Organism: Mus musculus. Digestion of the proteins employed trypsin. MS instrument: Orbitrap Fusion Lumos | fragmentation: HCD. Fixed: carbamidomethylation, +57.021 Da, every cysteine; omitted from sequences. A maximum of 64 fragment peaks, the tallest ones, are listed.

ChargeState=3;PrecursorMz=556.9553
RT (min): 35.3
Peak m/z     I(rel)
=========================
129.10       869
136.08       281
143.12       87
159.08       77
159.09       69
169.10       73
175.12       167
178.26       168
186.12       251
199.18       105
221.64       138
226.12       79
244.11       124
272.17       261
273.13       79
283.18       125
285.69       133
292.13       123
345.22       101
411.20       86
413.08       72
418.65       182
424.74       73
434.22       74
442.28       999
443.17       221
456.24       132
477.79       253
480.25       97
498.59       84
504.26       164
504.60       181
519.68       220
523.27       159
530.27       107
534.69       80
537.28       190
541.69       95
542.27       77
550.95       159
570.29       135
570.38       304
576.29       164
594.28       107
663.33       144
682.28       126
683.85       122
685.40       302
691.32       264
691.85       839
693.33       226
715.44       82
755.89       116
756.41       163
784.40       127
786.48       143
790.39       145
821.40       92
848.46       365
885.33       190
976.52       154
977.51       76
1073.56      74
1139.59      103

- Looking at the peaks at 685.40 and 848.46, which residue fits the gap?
  Observed 163.06, residue mass 163.06, matched to tyrosine (Y).

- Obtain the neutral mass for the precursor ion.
  1667.844 Da. Working: subtract the proton mass 1.00728 from the m/z, then multiply by 3.

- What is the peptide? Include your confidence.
  TGKGWYQYDKPLGR
Certainty: 0.99
Runners-up: n/a

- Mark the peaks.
  * 136.08 = immonium Y
* 159.08 = b2
* 159.09 = immonium W
* 175.12 = y1
* 186.12 = int. GK
* 221.64 = y4²⁺
* 244.11 = int. GW
* 285.69 = y5²⁺
* 292.13 = int. YQ
* 345.22 = y3
* 411.20 = b7²⁺
* 424.74 = y7²⁺
* 442.28 = y4
* 480.25 = y8-NH3²⁺
* 504.26 = y12³⁺
* 523.27 = y13³⁺
* 530.27 = b5
* 550.95 = precursor-H2O³⁺
* 570.29 = y9²⁺
* 570.38 = y5
* 663.33 = y10²⁺
* 685.40 = y6
* 691.85 = y11²⁺
* 693.33 = b6
* 755.89 = y12²⁺
* 784.40 = y13²⁺
* 821.40 = b7
* 848.46 = y7
* 976.52 = y8
* 1139.59 = y9
Further peaks fit a co-eluting peptide: NWHGVPGKVDAAMAGR, 3+, precursor 555.95. Ions: y4 434.22, y6 576.29, b5 594.28, y7 691.32, y8 790.39